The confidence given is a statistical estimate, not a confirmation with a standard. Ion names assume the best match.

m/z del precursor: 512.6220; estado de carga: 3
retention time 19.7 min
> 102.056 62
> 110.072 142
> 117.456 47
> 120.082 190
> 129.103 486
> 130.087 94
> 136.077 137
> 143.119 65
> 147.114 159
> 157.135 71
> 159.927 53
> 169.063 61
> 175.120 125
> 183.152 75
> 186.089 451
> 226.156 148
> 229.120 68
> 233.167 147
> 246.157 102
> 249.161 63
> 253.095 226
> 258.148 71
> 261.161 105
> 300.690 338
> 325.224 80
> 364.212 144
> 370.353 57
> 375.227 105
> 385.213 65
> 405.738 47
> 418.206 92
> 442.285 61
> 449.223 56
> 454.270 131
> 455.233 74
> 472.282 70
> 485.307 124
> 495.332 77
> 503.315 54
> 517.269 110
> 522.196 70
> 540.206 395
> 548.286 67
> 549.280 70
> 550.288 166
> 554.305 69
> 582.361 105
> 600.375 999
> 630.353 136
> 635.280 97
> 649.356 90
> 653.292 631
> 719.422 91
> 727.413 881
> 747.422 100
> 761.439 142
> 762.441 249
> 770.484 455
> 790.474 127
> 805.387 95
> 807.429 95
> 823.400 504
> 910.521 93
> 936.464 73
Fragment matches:
mz,ion
102.056,immonium E
110.072,immonium H
129.103,y1-H2O
130.087,y1-NH3
147.114,y1
226.156,int(PK)
229.120,int(VE)
253.095,b2
258.148,y2-H2O
300.690,y5(2+)
325.224,int(PKV)
375.227,y3
442.285,y8(2+)
454.270,int(PKVE)
485.307,y4-H2O
503.315,y4
517.269,b10(2+)
522.196,b5-H2O
540.206,b5
582.361,y5-H2O
600.375,y5
635.280,b6-H2O
653.292,b6
770.484,y7
805.387,b8-H2O
823.400,b8
936.464,b9
Best hit: DHSAELLGIPKVEK
Conf.: firm
Modifications: none; Theoretical neutral mass: 1534.8355 Da; Error: +5.6 ppm; Backbone bonds with an ion: 9 of 13; Organism: Acididesulfobacillus acetoxydans; Precursor neutral mass: 1534.844 Da; Order not fixed by the main ion series: D1-H2, S3-E5, V12-E13

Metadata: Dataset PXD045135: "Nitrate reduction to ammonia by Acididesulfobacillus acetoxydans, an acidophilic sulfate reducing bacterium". Sampled organism(s): Acididesulfobacillus acetoxydans. Recorded for this sample: strain: DSM 29876; material: cells; medium: anoxic basal medium with glycerol and yeast extract; time: mid-exponential phase; treatment: nitrate as electron acceptor (20 mM nitrate). Digestion: trypsin. Run on Orbitrap Exploris 480, fragmented with HCD.